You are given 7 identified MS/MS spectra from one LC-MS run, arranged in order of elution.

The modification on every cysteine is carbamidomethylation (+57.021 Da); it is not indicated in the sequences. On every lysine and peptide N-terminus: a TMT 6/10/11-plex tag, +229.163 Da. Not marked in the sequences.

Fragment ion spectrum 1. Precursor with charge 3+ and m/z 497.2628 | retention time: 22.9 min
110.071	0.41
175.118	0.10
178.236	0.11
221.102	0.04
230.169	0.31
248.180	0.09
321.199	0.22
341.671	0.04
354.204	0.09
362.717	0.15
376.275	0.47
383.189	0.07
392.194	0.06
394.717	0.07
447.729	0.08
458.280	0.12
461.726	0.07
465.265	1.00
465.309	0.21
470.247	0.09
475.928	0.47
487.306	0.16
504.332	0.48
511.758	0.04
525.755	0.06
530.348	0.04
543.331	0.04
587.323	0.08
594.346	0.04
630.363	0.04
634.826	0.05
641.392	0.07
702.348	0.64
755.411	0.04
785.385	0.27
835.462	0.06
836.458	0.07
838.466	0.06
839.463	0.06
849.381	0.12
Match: LDEDM(+15.99)HQK
Confidence: 99%
Close rivals: none in contention
Matched peaks:
- 110.071: imm H
- 230.169: tag ion
- 321.199: y3++
- 362.717: y4-CH4SO++
- 376.275: y1
- 394.717: y4++
- 458.280: b2
- 475.928: prec-CH4SO+++
- 487.306: y2-NH3
- 504.332: y2
- 587.323: b3
- 641.392: y3
- 702.348: b4
- 785.385: b5-CH4SO
- 849.381: b5

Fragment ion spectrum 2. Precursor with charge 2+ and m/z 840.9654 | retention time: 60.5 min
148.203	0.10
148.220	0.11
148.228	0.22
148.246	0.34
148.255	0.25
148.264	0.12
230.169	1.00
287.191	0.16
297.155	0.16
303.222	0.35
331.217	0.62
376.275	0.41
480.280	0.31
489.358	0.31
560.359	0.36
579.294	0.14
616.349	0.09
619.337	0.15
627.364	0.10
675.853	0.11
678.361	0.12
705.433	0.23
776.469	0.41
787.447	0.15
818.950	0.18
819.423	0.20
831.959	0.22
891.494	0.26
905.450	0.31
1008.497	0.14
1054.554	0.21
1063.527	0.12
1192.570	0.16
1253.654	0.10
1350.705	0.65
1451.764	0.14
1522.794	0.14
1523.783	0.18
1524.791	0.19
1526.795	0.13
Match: TPAQYDASELK
Confidence: 99%
Close rivals: none in contention
Matched peaks:
- 230.169: tag ion
- 297.155: PAQ internal
- 303.222: a1
- 331.217: b1
- 376.275: y1
- 489.358: y2
- 627.364: b4
- 675.853: y10++
- 705.433: y4
- 776.469: y5
- 831.959: prec-H2O++
- 891.494: y6
- 905.450: b6
- 1054.554: y7
- 1063.527: b8
- 1192.570: b9
- 1253.654: y9
- 1350.705: y10

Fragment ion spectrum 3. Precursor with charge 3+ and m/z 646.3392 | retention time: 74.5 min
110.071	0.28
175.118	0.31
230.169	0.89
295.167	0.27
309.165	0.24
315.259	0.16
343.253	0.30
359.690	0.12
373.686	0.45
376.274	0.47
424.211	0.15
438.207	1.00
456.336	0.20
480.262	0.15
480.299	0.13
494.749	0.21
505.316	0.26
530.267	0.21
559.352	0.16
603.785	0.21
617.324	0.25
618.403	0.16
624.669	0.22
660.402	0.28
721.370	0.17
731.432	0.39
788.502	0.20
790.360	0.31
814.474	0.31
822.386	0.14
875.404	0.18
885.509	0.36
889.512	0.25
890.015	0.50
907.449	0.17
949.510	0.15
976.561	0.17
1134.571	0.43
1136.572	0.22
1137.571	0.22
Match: YSHEEIAM(+15.99)ATVTALR
Confidence: 99%
Close rivals: none in contention
Matched peaks:
- 110.071: imm H
- 175.118: y1
- 230.169: tag ion
- 309.165: b3++
- 373.686: b4++
- 438.207: b5++
- 480.262: b2
- 494.749: b6++
- 530.267: b7++
- 559.352: y5
- 603.785: b8++
- 617.324: b3
- 660.402: y6
- 731.432: y7
- 814.474: y8-CH4SO
- 875.404: b5
- 885.509: y9-CH4SO
- 949.510: y9

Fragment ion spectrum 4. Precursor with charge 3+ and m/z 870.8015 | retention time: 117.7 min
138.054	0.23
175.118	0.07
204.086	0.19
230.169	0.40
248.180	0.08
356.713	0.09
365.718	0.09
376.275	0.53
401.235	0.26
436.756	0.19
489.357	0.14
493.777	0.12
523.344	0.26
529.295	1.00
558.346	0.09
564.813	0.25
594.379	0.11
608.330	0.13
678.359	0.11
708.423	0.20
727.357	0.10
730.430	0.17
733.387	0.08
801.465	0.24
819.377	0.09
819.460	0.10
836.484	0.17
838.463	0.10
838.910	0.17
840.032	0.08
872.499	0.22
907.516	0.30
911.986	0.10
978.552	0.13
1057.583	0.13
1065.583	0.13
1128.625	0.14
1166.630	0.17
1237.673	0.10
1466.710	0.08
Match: TVQTAAANAASSAATSAAQNAFK
Confidence: 99%
Close rivals: none in contention
Matched peaks:
- 230.169: tag ion
- 376.275: y1
- 523.344: y2
- 558.346: b3
- 594.379: y3
- 708.423: y4
- 730.430: b5
- 733.387: y13-NH3++
- 801.465: b6
- 819.460: y5-NH3
- 836.484: y5
- 872.499: b7
- 907.516: y6
- 978.552: y7
- 1057.583: b9
- 1065.583: y8
- 1128.625: b10
- 1166.630: y9
- 1237.673: y10

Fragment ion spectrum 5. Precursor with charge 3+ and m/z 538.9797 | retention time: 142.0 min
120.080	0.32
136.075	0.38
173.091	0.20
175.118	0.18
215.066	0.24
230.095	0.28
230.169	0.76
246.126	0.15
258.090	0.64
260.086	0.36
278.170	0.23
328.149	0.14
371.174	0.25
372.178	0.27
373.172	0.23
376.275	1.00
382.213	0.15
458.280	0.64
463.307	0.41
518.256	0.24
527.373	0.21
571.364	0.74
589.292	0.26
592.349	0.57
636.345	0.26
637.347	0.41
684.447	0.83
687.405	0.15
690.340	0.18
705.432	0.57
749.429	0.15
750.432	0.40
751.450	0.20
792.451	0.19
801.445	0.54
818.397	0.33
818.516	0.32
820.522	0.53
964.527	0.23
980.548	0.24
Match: DLILLGATAVEDR
Confidence: 99%
Close rivals: none in contention
Matched peaks:
- 175.118: y1
- 230.169: tag ion
- 458.280: b2
- 518.256: y4
- 571.364: b3
- 589.292: y5
- 684.447: b4
- 690.340: y6
- 818.397: y8

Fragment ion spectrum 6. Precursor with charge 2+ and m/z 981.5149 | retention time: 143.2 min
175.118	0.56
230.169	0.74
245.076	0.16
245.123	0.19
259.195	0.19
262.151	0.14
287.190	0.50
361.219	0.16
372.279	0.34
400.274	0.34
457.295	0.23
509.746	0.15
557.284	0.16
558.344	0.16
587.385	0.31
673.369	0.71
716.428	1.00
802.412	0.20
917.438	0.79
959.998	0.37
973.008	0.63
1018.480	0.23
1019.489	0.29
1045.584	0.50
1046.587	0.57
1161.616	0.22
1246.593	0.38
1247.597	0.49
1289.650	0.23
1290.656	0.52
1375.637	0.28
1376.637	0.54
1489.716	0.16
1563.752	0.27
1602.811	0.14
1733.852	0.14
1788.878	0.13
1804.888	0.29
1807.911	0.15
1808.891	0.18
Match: GLGTDEDTLDEILVSR
Confidence: 99%
Close rivals: none in contention
Matched peaks:
- 175.118: y1
- 230.169: tag ion
- 245.076: DE internal
- 245.123: y2-NH3
- 259.195: a1
- 262.151: y2
- 287.190: b1
- 361.219: y3
- 372.279: a2
- 400.274: b2
- 457.295: b3
- 558.344: b4
- 587.385: y5
- 673.369: b5
- 716.428: y6
- 802.412: b6
- 917.438: b7
- 1018.480: b8
- 1019.489: b8 M+1
- 1045.584: y9
- 1046.587: y9 M+1
- 1246.593: b10
- 1247.597: b10 M+1
- 1289.650: y11
- 1375.637: b11

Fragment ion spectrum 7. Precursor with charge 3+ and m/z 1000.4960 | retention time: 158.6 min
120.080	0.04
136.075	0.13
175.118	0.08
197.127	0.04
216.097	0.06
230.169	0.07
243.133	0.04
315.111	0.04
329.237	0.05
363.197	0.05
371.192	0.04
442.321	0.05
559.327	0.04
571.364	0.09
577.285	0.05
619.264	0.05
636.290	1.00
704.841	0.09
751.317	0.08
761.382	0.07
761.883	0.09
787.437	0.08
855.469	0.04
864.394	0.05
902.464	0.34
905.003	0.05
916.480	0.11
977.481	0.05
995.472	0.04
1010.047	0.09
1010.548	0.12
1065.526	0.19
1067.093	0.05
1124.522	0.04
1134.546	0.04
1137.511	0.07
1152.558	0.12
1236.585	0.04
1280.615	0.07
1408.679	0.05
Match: VIESEDYSQQLEIVCLIDPGCFR
Confidence: 99%
Close rivals: none in contention
Matched peaks:
- 120.080: imm F
- 136.075: imm Y
- 175.118: y1
- 216.097: SQ internal
- 230.169: tag ion
- 243.133: IE internal
- 315.111: PGC internal
- 329.237: b1
- 371.192: QLE internal
- 442.321: b2
- 571.364: b3
- 619.264: y5-NH3
- 636.290: y5
- 751.317: y6
- 787.437: b5
- 864.394: y7
- 902.464: b6
- 977.481: y8
- 1065.526: b7
- 1134.546: b8-H2O
- 1137.511: y9
- 1152.558: b8
- 1236.585: y10
- 1280.615: b9
- 1408.679: b10
Another precursor seems to contribute: LSELEDLLPSRPEVPNIIGDTEEVELQEFDSTR, 4+, precursor 1000.51. Ions: y3 363.197, b3 559.327, b6 916.480, y8 995.472, y9 1124.522

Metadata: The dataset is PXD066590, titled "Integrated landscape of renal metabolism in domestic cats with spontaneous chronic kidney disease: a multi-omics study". The sample analysed here came from Felis catus. Sample conditions: material: kidney cortex. Proteolysis: trypsin. MS instrument: Orbitrap Fusion Lumos.